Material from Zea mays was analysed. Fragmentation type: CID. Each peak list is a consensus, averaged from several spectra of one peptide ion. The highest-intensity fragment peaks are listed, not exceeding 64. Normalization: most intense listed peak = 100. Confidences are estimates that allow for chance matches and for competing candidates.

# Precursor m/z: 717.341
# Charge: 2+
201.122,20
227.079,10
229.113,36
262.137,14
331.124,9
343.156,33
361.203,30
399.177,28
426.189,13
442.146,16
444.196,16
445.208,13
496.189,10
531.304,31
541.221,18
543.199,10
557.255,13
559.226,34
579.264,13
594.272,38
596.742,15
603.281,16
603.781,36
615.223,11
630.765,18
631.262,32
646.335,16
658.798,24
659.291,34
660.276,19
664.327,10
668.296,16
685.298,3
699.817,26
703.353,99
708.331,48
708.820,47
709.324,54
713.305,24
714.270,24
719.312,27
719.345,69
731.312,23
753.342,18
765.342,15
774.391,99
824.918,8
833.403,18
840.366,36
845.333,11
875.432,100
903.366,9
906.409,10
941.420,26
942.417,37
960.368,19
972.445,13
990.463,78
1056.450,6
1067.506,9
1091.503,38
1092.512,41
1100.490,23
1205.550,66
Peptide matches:
  VENTDTAGDGIVDK (confident)
Calculated monoisotopic mass: 1432.6682 Da
Explained intensity: 67%
Residues the ladder does not order: V1-E2, D13-K14
Fragment matches:
* 201.122 = a2
* 229.113 = b2
* 262.137 = y2
* 331.124 = int(NTD)
* 343.156 = b3
* 361.203 = y3
* 426.189 = b4-H2O
* 444.196 = b4
* 531.304 = y5
* 541.221 = b5-H2O
* 559.226 = b5
* 594.272 = y12-H2O++
* 603.281 = y12++
* 646.335 = y6
* 658.798 = y13-H2O++
* 659.291 = y13-NH3++
* 660.276 = b6
* 703.353 = y7
* 708.331 = prec-H2O++
* 708.820 = prec-NH3++
* 709.324 = prec-NH3++ isotope
* 713.305 = b7-H2O
* 714.270 = b7-NH3
* 731.312 = b7
* 774.391 = y8
* 875.432 = y9
* 903.366 = b9
* 960.368 = b10
* 972.445 = y10-H2O
* 990.463 = y10
* 1056.450 = b11-NH3
* 1091.503 = y11
* 1092.512 = y11 isotope
* 1205.550 = y12